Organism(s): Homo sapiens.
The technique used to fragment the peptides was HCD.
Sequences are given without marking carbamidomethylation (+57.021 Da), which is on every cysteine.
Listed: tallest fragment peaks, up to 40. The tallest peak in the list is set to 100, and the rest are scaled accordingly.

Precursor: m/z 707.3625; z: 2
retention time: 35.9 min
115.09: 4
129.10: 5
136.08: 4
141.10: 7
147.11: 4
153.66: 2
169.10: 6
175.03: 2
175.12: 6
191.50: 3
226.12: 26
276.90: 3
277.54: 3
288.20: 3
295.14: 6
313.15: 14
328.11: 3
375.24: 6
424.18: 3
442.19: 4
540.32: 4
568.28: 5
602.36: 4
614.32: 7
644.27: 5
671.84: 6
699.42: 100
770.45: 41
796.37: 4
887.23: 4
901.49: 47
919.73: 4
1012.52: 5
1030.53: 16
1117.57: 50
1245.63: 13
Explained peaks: 175.12 -> y1 +R | 288.20 -> y2 +L | 375.24 -> y3 +S | 602.36 -> y6 +AGV | 699.42 -> y7 +P | 770.45 -> y8 +A | 901.49 -> y9 +M | 1030.53 -> y10 +E | 1117.57 -> y11 +S | 1245.63 -> y12 +Q | 671.84 -> y13^2 +P | 169.10 -> b2 +AP | 644.27 -> b6 | 1012.52 -> y10-H2O | 614.32 -> y12-H2O^2 | 141.10 -> a2 | 226.12 -> internal PQ | 295.14 -> internal PQS-H2O | 313.15 -> internal PQS | 442.19 -> internal PQSE
Leading candidate: APQSEMAPAGVSLR (0.99)
Mods: none
Theoretical neutral mass: 1412.7082 Da
Precursor error: +1.6 ppm
Intensity explained: 87%
Observed mass: 1412.710 Da
Stretches of unproven order: A9-V11